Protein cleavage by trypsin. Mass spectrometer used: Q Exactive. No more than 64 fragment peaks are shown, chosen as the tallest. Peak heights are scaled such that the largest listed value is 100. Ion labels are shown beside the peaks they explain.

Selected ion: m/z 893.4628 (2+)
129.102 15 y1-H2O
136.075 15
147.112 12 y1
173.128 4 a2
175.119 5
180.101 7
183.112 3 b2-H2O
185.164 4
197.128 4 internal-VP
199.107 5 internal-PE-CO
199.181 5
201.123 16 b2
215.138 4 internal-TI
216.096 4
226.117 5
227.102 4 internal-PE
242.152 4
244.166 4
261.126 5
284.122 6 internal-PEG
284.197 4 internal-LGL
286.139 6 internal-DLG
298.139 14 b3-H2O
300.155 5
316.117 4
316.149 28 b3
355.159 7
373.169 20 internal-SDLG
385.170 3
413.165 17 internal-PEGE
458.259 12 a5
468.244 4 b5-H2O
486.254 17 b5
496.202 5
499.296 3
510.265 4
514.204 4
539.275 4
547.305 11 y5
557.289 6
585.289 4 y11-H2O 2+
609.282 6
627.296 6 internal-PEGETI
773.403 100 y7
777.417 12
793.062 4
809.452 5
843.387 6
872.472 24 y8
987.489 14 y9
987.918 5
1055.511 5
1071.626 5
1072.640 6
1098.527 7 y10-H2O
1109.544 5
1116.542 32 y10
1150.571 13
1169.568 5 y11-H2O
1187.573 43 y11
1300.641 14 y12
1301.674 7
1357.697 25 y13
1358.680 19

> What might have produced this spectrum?
ISDLGLAEDVPEGETIK [almost certain, 99%]

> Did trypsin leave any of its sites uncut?
No.